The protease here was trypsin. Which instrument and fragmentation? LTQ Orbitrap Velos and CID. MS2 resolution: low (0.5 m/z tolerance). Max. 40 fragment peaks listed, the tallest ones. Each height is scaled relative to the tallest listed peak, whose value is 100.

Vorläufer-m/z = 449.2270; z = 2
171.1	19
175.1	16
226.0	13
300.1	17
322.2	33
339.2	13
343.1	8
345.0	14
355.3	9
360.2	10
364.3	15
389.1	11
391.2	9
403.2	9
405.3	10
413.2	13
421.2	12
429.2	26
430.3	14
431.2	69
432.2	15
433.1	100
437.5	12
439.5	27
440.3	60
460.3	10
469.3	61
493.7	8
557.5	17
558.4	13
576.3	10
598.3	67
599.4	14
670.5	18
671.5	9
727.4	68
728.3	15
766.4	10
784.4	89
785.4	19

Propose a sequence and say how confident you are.
LGEEFFR
Reliability: 99%
Runners-up: n/a

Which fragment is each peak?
{"b2": 171.1, "y1": 175.1, "b3": 300.1, "y2": 322.2, "y5²⁺": 364.3, "b4": 429.2, "precursor-H2O²⁺": 440.3, "y3": 469.3, "b5": 576.3, "y4": 598.3, "y4 13C": 599.4, "y5": 727.4, "y5 13C": 728.3, "y6": 784.4, "y6 13C": 785.4}

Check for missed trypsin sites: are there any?
No missed cleavages.

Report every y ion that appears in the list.
y1, y2, y3, y4, y5 and y6.